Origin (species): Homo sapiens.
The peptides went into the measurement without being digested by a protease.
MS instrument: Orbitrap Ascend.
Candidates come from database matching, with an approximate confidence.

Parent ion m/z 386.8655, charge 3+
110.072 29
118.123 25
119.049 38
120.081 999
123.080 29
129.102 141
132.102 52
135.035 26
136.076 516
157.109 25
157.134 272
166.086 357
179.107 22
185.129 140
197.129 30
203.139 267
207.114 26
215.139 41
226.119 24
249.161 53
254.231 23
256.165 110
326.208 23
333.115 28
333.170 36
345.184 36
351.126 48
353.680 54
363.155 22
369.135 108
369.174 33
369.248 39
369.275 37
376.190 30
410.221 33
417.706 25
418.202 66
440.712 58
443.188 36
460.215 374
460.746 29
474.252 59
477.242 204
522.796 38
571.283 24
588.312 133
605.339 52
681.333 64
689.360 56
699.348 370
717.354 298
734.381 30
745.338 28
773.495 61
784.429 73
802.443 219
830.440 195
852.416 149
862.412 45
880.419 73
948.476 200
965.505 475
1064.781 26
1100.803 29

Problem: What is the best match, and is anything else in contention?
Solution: RTSDKELYF
Chance of being right: 99%

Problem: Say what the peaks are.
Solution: 166.086: y1 +F; 571.283: y4 +ELY; 460.215: b4; 588.312: b5 +K; 717.354: b6 +E; 830.440: b7 +L; 443.188: b4-17; 699.348: b6-18; 689.360: a6; 802.443: a7; 120.081: immonium F; 136.076: immonium Y